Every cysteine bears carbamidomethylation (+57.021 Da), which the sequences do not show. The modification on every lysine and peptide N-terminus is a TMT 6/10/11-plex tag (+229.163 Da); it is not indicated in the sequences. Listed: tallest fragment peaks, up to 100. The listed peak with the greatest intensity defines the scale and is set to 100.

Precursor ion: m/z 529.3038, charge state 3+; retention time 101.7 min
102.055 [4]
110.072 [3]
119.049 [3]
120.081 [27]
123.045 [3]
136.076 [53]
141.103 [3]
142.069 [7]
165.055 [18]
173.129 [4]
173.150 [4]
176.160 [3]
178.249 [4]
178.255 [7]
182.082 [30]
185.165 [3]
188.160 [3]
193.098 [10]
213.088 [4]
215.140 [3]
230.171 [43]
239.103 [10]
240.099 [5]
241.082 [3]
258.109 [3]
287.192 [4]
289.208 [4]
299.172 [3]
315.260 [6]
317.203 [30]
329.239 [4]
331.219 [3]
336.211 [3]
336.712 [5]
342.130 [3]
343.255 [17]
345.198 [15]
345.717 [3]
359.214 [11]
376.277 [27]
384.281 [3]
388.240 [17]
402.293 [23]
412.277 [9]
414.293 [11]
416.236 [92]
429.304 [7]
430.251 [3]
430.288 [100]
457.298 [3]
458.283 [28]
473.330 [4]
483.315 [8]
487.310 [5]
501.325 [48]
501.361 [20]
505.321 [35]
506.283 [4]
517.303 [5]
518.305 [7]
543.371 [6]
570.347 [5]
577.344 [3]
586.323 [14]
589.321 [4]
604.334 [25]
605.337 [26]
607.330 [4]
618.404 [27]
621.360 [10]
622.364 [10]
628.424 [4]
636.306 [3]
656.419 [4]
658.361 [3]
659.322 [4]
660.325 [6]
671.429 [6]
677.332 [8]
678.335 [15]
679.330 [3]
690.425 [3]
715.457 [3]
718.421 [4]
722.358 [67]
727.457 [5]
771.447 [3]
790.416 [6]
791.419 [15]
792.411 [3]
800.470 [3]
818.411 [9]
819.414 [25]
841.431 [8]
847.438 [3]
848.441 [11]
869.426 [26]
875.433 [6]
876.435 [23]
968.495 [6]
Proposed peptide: EFTDFVIEK
Confidence: almost certain, 99%
PTMs: only the fixed ones; Calculated mass: 1584.8805 Da; Error: +5.7 ppm; Matched intensity: 26%; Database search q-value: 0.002; Residues whose order the peaks leave open: none
Ions assigned:
722.358 b4
230.171 cleaved tag
505.321 y2
618.404 y3
120.081 imm. F
376.277 y1
605.337 y8-H2O++
869.426 b5
359.214 b1
841.431 a5
968.495 b6
487.310 y2-H2O
506.283 b2
102.055 imm. E
589.321 b3-H2O
607.330 b3
331.219 a1

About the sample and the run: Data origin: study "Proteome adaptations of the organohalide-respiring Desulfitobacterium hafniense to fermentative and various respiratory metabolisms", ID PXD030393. The sample under study is from Desulfitobacterium hafniense DCB-2. Conditions of this sample: strain: DCB-2; material: cells; extract: OFF-Gel peptide fraction; fraction: 01. The digestion used trypsin. Spectra were acquired by HCD fragmentation; the instrument was Orbitrap Fusion Lumos.